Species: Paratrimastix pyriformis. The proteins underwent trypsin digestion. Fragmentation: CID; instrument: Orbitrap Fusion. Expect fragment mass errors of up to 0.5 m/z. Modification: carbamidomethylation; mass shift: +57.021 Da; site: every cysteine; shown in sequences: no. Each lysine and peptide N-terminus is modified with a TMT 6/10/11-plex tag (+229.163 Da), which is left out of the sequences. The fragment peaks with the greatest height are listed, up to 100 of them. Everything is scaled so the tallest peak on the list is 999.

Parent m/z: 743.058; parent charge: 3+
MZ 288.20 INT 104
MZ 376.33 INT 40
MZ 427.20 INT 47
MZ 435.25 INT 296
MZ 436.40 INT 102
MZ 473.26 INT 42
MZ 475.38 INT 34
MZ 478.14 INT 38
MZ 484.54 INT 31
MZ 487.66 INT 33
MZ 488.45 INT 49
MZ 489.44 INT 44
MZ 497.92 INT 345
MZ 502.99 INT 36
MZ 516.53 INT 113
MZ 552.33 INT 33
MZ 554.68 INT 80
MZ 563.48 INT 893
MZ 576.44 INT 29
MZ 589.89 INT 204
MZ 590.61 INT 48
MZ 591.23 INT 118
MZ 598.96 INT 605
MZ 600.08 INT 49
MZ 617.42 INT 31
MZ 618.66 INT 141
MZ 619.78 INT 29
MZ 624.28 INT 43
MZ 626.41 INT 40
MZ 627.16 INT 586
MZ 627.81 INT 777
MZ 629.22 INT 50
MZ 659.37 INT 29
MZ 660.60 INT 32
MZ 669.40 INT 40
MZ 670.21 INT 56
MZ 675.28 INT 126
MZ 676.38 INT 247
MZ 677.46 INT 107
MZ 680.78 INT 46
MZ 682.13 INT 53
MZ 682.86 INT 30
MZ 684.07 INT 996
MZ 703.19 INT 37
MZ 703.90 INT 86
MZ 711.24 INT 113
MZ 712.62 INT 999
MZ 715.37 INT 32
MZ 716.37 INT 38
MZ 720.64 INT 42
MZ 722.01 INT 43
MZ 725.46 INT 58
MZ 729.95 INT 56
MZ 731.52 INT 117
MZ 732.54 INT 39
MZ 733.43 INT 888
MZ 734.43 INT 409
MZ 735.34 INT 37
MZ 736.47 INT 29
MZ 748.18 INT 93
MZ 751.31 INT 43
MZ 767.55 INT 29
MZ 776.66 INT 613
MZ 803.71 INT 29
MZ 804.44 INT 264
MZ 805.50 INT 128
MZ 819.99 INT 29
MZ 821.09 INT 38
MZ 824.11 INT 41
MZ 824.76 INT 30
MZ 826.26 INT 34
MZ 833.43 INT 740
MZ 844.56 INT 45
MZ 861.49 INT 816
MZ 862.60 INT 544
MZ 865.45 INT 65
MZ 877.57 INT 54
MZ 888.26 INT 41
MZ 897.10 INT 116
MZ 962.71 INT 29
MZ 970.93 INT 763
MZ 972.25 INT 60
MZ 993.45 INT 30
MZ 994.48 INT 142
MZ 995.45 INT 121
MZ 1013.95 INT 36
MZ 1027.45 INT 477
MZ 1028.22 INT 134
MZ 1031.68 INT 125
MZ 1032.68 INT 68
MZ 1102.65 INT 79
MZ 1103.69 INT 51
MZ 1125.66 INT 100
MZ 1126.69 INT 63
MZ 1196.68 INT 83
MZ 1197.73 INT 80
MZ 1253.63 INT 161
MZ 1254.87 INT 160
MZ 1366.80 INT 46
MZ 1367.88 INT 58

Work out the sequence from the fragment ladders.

Neutral mass 2226.152 Da (precursor m/z 743.058, 3+).

y series from the C-terminal end, starting value H2O + H+ (19.018):
y2 288.20: +269.18 = possibly L/I + R (order not shown)
y3 435.25: +147.05 = F
y5 676.38: +241.13 = possibly L/I + Q (order not shown)
y6 733.43: +57.05 = G
y7 804.44: +71.01 = A
y8 861.49: +57.05 = G
y10 1031.68: +170.19 = possibly A + V, or G + L/I (order not shown)
y11 1102.65: +70.97 = A
The last y ion falls 1124.51 short of MH+, which corresponds to residues not identified by this step

b ladder as read from the N-terminus, with a proton (1.007) as the base:
b? 591.23: +590.22 = residues not identified by this step
b? 751.31: +160.08 = C(+57.02)
b? 865.45: +114.14 = N
b? 994.48: +129.03 = E
b? 1125.66: +131.18 = M
b? 1196.68: +71.02 = A
b? 1253.63: +56.95 = G
b? 1366.80: +113.17 = L/I

From these steps alone: {590.22}CNEMAGLGAG{241.13}F{269.18}. Each L may be isoleucine.

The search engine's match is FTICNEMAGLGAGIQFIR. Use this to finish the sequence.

590.22: (+229.16)-FTI, 590.363 by calculation
241.13: IQ, 241.143 by calculation
269.18: IR, 269.185 by calculation
Its calculated mass is 2226.149 Da, and the precursor gives 2226.152.

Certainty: 99%
Identified fragments:
m/z 288.20: y(2)
m/z 435.25: y(3)
m/z 676.38: y(5)
m/z 733.43: y(6)
m/z 804.44: y(7)
m/z 861.49: y(8)
m/z 1031.68: y(10)
m/z 516.53: y(10)^2+
m/z 1102.65: y(11)
m/z 617.42: y(12)^2+
m/z 591.23: b(3)
m/z 751.31: b(4)
m/z 865.45: b(5)
m/z 994.48: b(6)
m/z 497.92: b(6)^2+
m/z 1125.66: b(7)
m/z 1196.68: b(8)
m/z 598.96: b(8)^2+
m/z 1253.63: b(9)
m/z 627.16: b(9)^2+
m/z 1366.80: b(10)
m/z 684.07: b(10)^2+
m/z 712.62: b(11)^2+
m/z 748.18: b(12)^2+
m/z 776.66: b(13)^2+
m/z 897.10: b(15)^2+
m/z 970.93: b(16)^2+
m/z 1027.45: b(17)^2+
m/z 659.37: y(5)-17
m/z 716.37: y(6)-17
m/z 675.28: b(10)-18^2+ or b(10)-17^2+
m/z 436.40: y(3) 13C
m/z 677.46: y(5) 13C
m/z 734.43: y(6) 13C
m/z 805.50: y(7) 13C
m/z 862.60: y(8) 13C
m/z 1032.68: y(10) 13C
m/z 1103.69: y(11) 13C
m/z 1126.69: b(7) 13C